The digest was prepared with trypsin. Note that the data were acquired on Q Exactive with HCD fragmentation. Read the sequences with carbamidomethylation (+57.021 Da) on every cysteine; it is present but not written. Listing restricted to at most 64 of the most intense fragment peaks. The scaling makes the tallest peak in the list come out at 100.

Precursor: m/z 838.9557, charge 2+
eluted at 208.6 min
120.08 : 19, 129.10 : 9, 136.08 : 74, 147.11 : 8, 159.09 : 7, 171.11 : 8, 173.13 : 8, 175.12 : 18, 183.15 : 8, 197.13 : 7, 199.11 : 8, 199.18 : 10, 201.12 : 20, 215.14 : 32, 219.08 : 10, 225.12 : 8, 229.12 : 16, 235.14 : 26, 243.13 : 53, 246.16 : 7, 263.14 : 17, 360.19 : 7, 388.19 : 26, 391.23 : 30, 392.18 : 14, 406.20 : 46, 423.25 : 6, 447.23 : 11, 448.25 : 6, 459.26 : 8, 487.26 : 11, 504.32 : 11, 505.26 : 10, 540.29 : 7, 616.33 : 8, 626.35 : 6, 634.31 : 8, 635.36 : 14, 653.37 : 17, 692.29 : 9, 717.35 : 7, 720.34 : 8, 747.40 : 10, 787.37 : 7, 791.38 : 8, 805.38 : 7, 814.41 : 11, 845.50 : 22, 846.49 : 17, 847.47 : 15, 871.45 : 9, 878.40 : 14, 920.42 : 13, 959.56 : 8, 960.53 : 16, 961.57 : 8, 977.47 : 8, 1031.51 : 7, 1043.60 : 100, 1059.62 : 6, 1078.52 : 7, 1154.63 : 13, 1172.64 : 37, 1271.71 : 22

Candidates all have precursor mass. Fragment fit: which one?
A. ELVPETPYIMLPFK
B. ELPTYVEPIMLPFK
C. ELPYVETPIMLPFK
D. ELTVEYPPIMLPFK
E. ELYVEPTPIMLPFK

E, peptide ELYVEPTPIMLPFK.

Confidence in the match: near certain
What each peak is:
* 1043.60 = y9
* 136.08 = immonium Y
* 243.13 = b2
* 406.20 = b3
* 1172.64 = y10
* 215.14 = a2
* 391.23 = y3
* 388.19 = b3-H2O
* 235.14 = internal YV-CO
* 845.50 = y7
* 1271.71 = y11
* 201.12 = internal VE-CO
* 120.08 = immonium F
* 263.14 = internal YV
* 653.37 = internal PTPIML
* 229.12 = internal VE
* 635.36 = y5
* 1154.63 = y10-H2O
* 504.32 = y4
* 487.26 = b4-H2O
* 505.26 = b4
* 129.10 = y1-H2O
* 147.11 = y1
* 171.11 = internal PT-CO
* 225.12 = b2-H2O
* 634.31 = b5
* 199.11 = internal PT
* 540.29 = internal PTPIM
* 423.25 = y7++